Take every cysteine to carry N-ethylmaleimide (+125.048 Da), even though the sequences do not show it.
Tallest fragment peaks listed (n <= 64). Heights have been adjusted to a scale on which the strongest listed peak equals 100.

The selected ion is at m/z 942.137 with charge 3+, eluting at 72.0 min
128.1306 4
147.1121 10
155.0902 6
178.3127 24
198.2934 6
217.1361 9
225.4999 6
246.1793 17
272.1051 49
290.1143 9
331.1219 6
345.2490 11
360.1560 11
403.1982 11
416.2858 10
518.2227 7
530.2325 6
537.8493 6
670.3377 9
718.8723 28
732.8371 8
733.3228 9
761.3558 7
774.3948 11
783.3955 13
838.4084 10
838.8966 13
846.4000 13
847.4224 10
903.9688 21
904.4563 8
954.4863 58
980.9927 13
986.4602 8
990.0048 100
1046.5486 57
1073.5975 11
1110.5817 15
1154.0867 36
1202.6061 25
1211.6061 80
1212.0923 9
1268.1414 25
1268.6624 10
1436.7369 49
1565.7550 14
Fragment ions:
* 147.1121 = y1 +K
* 246.1793 = y2 +V
* 345.2490 = y3 +V
* 416.2858 = y4 +A
* 1073.5975 = y10
* 1202.6061 = y11 +E
* 670.3377 = y12++ +H
* 1436.7369 = y13 +P
* 718.8723 = y13++
* 1565.7550 = y14 +E
* 783.3955 = y14++
* 847.4224 = y15++ +Q
* 903.9688 = y16++ +L
* 954.4863 = y17++ +T
* 990.0048 = y18++ +A
* 1046.5486 = y19++ +L
* 1110.5817 = y20++ +Q
* 1154.0867 = y21++ +S
* 1211.6061 = y22++ +D
* 1268.1414 = y23++ +L
* 290.1143 = b3 +ASM
* 403.1982 = b4 +L
* 518.2227 = b5 +D
* 733.3228 = b7 +SQ
* 846.4000 = b8 +L
* 774.3948 = y14-H2O++
* 838.4084 = y15-H2O++
* 838.8966 = y15-NH3++
* 980.9927 = y18-H2O++
* 272.1051 = b3-H2O
* 331.1219 = internal DSQ
* 360.1560 = internal MLD
Sequence: ASMLDSQLATLQEPHETDEVNVAVVK [almost certain]
Mods: none; Elemental formula: C120H198N32O44S; Cleavages seen: 18 of 25; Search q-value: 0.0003; Residues whose order the peaks leave open: A1-M3, T17-V22

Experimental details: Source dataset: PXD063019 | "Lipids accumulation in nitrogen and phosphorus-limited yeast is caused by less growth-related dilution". The study's record names Yarrowia lipolytica and Rhodotorula toruloides. The digestion used trypsin. Fragmentation was done with HCD.